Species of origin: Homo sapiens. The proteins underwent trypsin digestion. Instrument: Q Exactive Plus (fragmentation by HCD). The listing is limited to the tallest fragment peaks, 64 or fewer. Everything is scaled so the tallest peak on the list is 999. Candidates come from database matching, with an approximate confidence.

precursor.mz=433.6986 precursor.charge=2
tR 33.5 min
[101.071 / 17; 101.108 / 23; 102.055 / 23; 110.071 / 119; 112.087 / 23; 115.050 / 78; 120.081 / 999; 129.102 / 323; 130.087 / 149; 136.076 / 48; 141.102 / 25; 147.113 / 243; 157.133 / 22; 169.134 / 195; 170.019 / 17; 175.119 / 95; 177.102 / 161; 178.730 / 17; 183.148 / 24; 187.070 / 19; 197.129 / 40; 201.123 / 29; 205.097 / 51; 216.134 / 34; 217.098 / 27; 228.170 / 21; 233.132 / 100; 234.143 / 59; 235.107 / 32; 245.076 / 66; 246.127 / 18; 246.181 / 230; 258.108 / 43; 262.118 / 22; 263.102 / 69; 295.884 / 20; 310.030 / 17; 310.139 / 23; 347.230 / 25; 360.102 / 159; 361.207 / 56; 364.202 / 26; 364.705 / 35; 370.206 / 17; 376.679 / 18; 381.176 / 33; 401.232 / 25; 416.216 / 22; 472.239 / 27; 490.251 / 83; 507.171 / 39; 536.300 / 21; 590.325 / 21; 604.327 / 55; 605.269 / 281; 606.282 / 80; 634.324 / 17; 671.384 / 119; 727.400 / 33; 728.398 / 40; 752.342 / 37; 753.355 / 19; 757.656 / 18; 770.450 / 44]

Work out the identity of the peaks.
mz,ion
101.108,Imm-K
102.055,Imm-E
115.050,b2
120.081,Imm-F
129.102,y1-H2O
130.087,y1-NH3
147.113,y1
177.102,int. GF-CO
205.097,int. GF
228.170,y2-H2O
235.107,int. FD-CO
245.076,int. DE
246.181,y2
262.118,b3
263.102,int. FD
360.102,int. DED
361.207,y3
376.679,y6²⁺
472.239,y4-H2O
490.251,y4
507.171,int. FDED
605.269,y5
752.342,y6

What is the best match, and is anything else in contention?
{"GGFDEDVK": 0.99}

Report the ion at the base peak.
mz=120.081; ion=Imm-F; description=the immonium ion of phenylalanine

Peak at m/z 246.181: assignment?
m/z 246.181 is labelled y2, which refers to the last 2 residues (VK), charge 1+.

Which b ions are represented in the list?
b2 and b3.